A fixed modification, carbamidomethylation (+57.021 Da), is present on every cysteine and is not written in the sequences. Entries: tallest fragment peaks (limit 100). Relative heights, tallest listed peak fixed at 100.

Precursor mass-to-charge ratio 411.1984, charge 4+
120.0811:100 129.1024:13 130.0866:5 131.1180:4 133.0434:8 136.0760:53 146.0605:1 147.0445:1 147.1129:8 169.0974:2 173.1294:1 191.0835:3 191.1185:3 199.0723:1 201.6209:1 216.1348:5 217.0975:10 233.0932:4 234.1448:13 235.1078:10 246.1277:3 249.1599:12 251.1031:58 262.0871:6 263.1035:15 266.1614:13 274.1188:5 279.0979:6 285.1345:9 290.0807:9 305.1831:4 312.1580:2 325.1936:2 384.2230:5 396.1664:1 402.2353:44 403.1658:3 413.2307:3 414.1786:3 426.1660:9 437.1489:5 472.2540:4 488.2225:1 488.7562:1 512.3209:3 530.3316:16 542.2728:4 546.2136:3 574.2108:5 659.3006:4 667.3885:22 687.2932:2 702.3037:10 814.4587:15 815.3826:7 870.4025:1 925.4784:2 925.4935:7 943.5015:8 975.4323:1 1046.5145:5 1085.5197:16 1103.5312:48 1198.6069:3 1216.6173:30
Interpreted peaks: 147.1129 -> y1 +K | 234.1448 -> y2 +S | 305.1831 -> y3 +A | 402.2353 -> y4 +P | 201.6209 -> y4++ | 530.3316 -> y5 +K | 667.3885 -> y6 +H | 814.4587 -> y7 +F | 943.5015 -> y8 +E | 472.2540 -> y8++ | 1103.5312 -> y9 +C | 1216.6173 -> y10 +L | 263.1035 -> b2 +FD | 426.1660 -> b3 +Y | 129.1024 -> y1-H2O | 130.0866 -> y1-NH3 | 216.1348 -> y2-H2O | 384.2230 -> y4-H2O | 512.3209 -> y5-H2O | 325.1936 -> y6-H2O++ | 925.4935 -> y8-H2O | 1085.5197 -> y9-H2O | 1198.6069 -> y10-H2O | 235.1078 -> a2 | 169.0974 -> internal-PA | 251.1031 -> internal-DY-CO | 262.0871 -> internal-CE-CO | 266.1614 -> internal-HK | 279.0979 -> internal-DY | 285.1345 -> internal-FH | 290.0807 -> internal-CE | 396.1664 -> internal-EFH-H2O | 403.1658 -> internal-LCE | 413.2307 -> internal-FHK | 414.1786 -> internal-EFH | 437.1489 -> internal-CEF | 542.2728 -> internal-EFHK | 574.2108 -> internal-CEFH | 120.0811 -> imm. F | 133.0434 -> imm. C(cam) | 136.0760 -> imm. Y
Top candidate: FDYLCEFHKPASK [high, 99%]
Modified residues: only the fixed ones; Theoretical neutral mass: 1640.7657 Da

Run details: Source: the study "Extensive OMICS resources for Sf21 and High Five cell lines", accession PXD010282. Organisms in this study: Spodoptera frugiperda and Trichoplusia ni. Recorded for this sample: strain: High Five; material: cells; extract: tryptic peptides, high pH reversed-phase prefractionated; method: MaxQuant Andromeda peak list, HCD FTMS. Peptides were generated by digestion with trypsin. The software merged each recognised isotope cluster into one peak at charge 1.